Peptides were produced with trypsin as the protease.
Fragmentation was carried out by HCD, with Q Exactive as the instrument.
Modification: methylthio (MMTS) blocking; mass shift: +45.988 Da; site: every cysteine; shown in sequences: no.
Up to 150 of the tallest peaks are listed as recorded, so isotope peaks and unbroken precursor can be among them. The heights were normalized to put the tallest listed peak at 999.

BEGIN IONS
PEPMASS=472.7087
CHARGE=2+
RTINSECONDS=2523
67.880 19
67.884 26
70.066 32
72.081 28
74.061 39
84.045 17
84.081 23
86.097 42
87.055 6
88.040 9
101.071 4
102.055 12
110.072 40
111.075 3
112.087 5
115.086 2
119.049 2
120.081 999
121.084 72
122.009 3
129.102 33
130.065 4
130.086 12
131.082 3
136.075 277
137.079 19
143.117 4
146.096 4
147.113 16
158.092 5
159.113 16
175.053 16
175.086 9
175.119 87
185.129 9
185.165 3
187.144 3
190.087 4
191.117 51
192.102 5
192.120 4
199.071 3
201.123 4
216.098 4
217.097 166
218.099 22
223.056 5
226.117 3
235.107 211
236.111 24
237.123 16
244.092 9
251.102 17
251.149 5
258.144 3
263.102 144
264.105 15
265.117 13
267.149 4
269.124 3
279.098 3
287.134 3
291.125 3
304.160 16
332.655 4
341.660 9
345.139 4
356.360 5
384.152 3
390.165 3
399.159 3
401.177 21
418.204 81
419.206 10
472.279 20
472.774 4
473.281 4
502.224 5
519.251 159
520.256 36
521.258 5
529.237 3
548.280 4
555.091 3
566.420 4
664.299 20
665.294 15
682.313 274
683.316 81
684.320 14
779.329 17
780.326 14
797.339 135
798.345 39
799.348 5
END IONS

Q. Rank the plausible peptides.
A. FDYTNER
Certainty: 0.99

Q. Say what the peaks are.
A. {"74.06": "immonium T", "84.05": "immonium E-H2O", "87.06": "immonium N", "88.04": "immonium D", "102.06": "immonium E", "112.09": "immonium R-NH3", "120.08": "immonium F", "121.08": "immonium F iso1", "136.08": "immonium Y", "137.08": "immonium Y iso1", "158.09": "y1-NH3", "175.12": "y1", "216.10": "internal-TN", "235.11": "a2", "236.11": "a2 iso1", "237.12": "internal-YT-CO", "244.09": "internal-NE", "251.10": "internal-DY-CO", "263.10": "b2", "264.11": "b2 iso1", "265.12": "internal-YT", "279.10": "internal-DY", "287.13": "y2-NH3", "304.16": "y2", "332.66": "y5-H2O++", "341.66": "y5++", "345.14": "internal-TNE", "390.17": "y6-H2O++", "401.18": "y3-NH3", "418.20": "y3", "419.21": "y3 iso1", "502.22": "y4-NH3", "519.25": "y4", "520.26": "y4 iso1", "521.26": "y4 iso2", "664.30": "y5-H2O", "682.31": "y5", "683.32": "y5 iso1", "684.32": "y5 iso2", "779.33": "y6-H2O", "780.33": "y6-H2O iso1", "797.34": "y6", "798.35": "y6 iso1", "799.35": "y6 iso2"}

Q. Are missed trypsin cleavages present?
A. Zero missed sites.